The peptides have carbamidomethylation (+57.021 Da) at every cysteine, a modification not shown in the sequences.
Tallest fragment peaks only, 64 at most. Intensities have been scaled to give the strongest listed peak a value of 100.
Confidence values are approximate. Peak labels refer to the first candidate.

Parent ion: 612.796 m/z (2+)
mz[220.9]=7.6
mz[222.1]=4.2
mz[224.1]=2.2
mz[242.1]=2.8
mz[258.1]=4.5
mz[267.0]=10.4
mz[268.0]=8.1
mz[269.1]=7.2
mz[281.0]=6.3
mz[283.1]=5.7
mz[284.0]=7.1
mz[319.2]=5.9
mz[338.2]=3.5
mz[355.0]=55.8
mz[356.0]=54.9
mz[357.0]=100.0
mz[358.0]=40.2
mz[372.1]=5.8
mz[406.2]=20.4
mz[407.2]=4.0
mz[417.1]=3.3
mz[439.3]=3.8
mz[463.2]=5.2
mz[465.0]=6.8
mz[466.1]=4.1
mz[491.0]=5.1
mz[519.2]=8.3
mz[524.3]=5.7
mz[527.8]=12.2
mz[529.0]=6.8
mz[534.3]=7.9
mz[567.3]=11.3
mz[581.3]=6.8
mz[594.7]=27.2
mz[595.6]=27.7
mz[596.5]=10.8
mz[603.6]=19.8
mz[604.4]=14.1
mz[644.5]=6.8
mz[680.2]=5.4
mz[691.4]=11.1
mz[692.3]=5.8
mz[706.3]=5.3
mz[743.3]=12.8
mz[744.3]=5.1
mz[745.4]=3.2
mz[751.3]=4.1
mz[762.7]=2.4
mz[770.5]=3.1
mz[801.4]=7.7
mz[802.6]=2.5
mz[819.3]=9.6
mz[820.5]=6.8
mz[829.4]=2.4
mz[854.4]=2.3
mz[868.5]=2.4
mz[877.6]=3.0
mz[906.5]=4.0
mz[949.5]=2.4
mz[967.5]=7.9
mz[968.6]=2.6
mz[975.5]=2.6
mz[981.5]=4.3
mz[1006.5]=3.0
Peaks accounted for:
319.2: y3
406.2: y4
519.2: y5
691.4: y7
877.6: y9
1006.5: y10
463.2: b4
534.3: b5
706.3: b7
819.3: b8
906.5: b9
801.4: b8-H2O
975.5: b10-H2O
603.6: parent-H2O²⁺
407.2: y4 M+1
692.3: y7 M+1
802.6: b8-H2O M+1
ID: AFEDAATLSSGR [0.99]
Share of listed intensity explained: 19%
Bond coverage: 7 of 11

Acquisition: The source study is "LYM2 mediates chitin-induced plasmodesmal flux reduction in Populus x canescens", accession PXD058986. The sample under study is from Populus tremula x Populus alba. The study asks whether poplar LYM2 paralogs and PcLYM2-2 splice variants are made as proteins and bind chitin. Leaf protein extracts of soil-grown grey poplar were enriched on chitin magnetic beads, and the pull-downs were separated by SDS-PAGE, digested in-gel and analysed by LC-MS/MS; there is no control group. Sample details: strain: INRA 717-1B4; material: leaf; extract: chitin bead affinity pull-down, SDS-PAGE gel slice in-gel tryptic digest. Digested with trypsin. The mass spectrometer was LTQ Orbitrap Velos. Expect fragment mass errors of up to 0.5 m/z.